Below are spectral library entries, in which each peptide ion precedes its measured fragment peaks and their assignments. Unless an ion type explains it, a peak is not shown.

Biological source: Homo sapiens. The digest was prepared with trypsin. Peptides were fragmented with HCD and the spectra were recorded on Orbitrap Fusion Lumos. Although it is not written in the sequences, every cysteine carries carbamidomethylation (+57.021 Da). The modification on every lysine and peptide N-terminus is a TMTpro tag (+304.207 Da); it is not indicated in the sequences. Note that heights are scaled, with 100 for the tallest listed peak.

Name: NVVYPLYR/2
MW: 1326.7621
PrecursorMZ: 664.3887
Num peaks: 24
136.075 27 immonium Y
158.092 7 y1-17
175.119 56 y1
305.214 21 whole tag
321.155 26 y2-17
338.182 7 y2
374.207 11 internal YPL
419.257 42 b1
490.330 12 a2
518.325 34 b2
531.292 40 y4-17
548.319 35 y4
589.398 8 a3
617.394 86 b3
655.384 7 precursor-18^2+
655.875 31 precursor-17^2+
694.355 17 y5-17
711.382 25 y5
752.462 10 a4
780.457 100 b4
810.450 27 y6
909.518 27 y7
962.596 5 a6
990.593 27 b6
Posterior probability: 0.99

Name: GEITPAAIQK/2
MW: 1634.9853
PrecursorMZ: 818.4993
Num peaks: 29
240.134 4 internal PAA
305.214 24 whole tag
353.219 4 internal PAAI
362.235 12 b1
451.319 59 y1
463.283 10 a2
481.276 4 internal PAAIQ
491.278 47 b2
562.351 10 y2-17
576.367 11 a3
579.378 43 y2
604.362 57 b3
677.415 8 a4
687.399 9 b4-18
692.462 29 y3
705.409 95 b4
763.498 23 y4
809.493 8 precursor-18^2+
834.534 5 y5
845.502 4 a6
873.499 28 b6
916.542 6 a7
931.588 100 y6
944.536 49 b7
1032.636 31 y7
1057.619 35 b8
1145.718 11 y8
1185.677 20 b9
1274.762 4 y9
Posterior probability: 0.99

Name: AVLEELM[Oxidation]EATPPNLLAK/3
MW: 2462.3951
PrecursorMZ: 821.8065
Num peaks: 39
173.092 3 internal AT
212.103 6 internal PN
259.074 3 internal M[Oxidation]E-18
277.085 10 internal M[Oxidation]E
305.214 6 whole tag
309.155 5 internal PPN
325.187 5 internal PNL
376.251 6 b1
390.169 5 internal ELM[Oxidation]
422.240 7 internal PPNL
451.319 27 y1
475.319 12 b2
480.314 5 y6^2+
520.328 4 y7-17^2+
522.357 31 y2
528.840 100 y7^2+
535.323 7 internal PPNLL
588.404 17 b3
606.361 3 internal PPNLLA
635.441 20 y3
717.446 20 b4
748.525 8 y4
818.493 3 a5
846.488 55 b5
862.566 7 y5
941.559 4 b6-18
959.571 30 b6
959.625 11 y6
1042.609 4 b7-64
1056.672 59 y7
1106.607 9 b7
1157.720 5 y8
1171.651 5 b8-64
1235.649 9 b8
1242.689 6 b9-64
1306.687 10 b9
1343.735 4 b10-64
1389.723 6 b10-18
1407.733 10 b10
Posterior probability: 0.99

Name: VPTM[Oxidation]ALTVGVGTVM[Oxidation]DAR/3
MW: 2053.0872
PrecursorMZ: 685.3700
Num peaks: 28
246.156 32 y2
305.214 7 whole tag
376.287 6 a1
404.282 73 b1
508.218 6 y4
584.372 23 b3-18
602.382 18 b3
607.286 8 y5
644.336 10 y13-18^2+
701.357 43 y7-64
708.333 11 y6
747.343 6 y7-18
749.417 43 b4
756.456 6 b5-64
765.355 67 y7
800.425 16 y8-64
820.454 65 b5
857.446 73 y9-64
864.423 22 y8
903.434 8 y9-18
921.444 100 y9
933.538 14 b6
956.514 16 y10-64
1016.575 17 b7-18
1020.512 24 y10
1034.585 9 b7
1057.562 26 y11-64
1121.559 30 y11
Posterior probability: 0.99

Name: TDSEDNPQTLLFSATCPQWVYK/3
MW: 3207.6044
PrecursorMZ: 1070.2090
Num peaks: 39
120.081 6 immonium F
215.138 4 internal TL
226.118 39 internal PQ
235.107 4 internal FS
305.214 10 whole tag
309.155 46 internal PQT-18
327.166 12 internal PQT
386.149 4 internal CPQ
406.261 5 b1
412.197 10 internal PQW
451.319 52 y1
511.265 5 internal PQWV
521.289 10 b2
562.823 9 y6^2+
614.382 77 y2
713.451 30 y3
737.363 6 b4
852.390 25 b5
899.529 26 y4
938.440 5 a6
948.419 6 b6-18
949.410 9 b6-17
966.432 100 b6
1124.641 52 y6
1191.543 15 b8
1274.577 8 b9-18
1284.673 11 y7
1285.672 11 y7 isotope
1292.595 6 b9
1293.593 6 b9 isotope
1385.711 9 y8
1386.719 10 y8 isotope
1387.660 8 b10-18
1405.677 6 b10
1406.680 9 b10 isotope
1456.757 5 y9
1518.753 6 b11
1519.764 6 b11 isotope
1526.769 5 y10-17
Posterior probability: 0.99

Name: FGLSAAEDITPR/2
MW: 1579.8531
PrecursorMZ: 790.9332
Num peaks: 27
175.119 9 y1
255.145 23 y2-17
272.171 17 y2
305.214 14 whole tag
356.192 5 y3-17
373.219 7 y3
424.287 11 a1
452.282 29 b1
468.292 5 y4-18
486.303 100 y4
509.304 12 b2
594.392 7 a3
601.329 21 y5
622.387 17 b3
709.419 15 b4
780.456 17 b5
781.927 19 precursor-18^2+
801.408 7 y7
851.493 11 b6
872.446 9 y8
959.477 23 y9
980.535 16 b7
1072.561 8 y10
1095.561 76 b8
1129.582 46 y11
1208.646 11 b9
1309.692 14 b10
Posterior probability: 0.99